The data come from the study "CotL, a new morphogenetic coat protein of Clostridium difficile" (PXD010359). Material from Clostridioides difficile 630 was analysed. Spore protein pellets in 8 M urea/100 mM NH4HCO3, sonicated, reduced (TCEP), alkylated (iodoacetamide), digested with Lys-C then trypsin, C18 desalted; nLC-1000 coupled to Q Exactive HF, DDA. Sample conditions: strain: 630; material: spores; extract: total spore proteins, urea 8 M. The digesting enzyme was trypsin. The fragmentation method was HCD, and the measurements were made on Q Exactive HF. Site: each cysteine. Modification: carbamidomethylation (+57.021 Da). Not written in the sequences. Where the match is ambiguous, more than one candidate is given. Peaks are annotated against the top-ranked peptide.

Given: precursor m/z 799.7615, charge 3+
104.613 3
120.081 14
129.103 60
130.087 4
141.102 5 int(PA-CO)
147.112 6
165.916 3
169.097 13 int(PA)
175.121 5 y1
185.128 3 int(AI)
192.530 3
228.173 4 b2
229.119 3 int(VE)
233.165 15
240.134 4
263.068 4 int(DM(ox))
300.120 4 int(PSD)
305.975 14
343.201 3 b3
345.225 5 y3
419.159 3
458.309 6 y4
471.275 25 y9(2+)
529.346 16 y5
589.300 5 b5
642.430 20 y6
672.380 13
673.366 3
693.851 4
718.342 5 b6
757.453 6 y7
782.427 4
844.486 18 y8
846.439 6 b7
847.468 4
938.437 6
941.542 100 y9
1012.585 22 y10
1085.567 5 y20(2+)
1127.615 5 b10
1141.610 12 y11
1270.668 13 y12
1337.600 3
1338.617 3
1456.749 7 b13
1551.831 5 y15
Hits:
#1 VKDM(ox)VEKPAIEEAPSDIAILGR (98%)
Molecular formula: C104H177N27O35S
Calculated mass: 2396.2621 Da
Explained intensity: 66%
Backbone bonds with an ion: 16 of 21
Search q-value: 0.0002
Taxon: Clostridioides difficile